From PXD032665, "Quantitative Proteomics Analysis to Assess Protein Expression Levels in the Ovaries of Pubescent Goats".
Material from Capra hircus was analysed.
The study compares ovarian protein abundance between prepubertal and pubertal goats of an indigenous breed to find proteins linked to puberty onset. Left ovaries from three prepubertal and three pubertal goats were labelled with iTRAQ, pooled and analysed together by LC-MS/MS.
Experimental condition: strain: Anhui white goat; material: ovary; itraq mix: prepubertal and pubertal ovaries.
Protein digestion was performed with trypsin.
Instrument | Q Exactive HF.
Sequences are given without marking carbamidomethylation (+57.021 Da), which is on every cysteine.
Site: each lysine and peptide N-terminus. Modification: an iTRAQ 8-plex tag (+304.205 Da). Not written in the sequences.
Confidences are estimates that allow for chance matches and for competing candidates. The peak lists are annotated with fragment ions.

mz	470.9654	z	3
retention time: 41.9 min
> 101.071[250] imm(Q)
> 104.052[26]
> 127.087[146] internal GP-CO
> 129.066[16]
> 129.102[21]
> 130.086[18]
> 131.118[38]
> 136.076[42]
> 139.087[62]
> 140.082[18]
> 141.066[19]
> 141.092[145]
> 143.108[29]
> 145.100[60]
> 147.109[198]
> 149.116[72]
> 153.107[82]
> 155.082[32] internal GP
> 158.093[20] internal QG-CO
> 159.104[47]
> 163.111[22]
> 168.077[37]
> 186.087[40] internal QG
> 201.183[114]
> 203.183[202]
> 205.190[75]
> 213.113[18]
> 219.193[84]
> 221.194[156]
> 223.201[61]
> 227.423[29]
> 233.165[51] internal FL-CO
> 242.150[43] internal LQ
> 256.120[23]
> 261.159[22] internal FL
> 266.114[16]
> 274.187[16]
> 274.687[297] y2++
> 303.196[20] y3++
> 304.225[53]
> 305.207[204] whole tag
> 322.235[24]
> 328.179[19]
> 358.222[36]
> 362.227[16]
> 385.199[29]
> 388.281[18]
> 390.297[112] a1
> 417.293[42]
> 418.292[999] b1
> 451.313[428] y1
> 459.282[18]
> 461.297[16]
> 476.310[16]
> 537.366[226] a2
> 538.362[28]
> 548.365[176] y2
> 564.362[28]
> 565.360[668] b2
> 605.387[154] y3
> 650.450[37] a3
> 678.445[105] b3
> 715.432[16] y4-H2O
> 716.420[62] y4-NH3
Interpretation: LFLQGPK, 98%
PTMs: only the fixed ones; Chemical formula: C53[13C]14H111N15[15N]2O15; Monoisotopic mass: 1409.8856 Da; Mass error: -7.9 ppm; Share of listed intensity explained: 66%; Backbone bonds with an ion: 6 of 6; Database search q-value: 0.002; Source protein: Pyruvate carboxylase (PC, A0A8C2RKU1); Protein positions: 1070-1076; Organism: Capra hircus; Neutral mass: 1409.874 Da; Order not fixed by the main ion series: none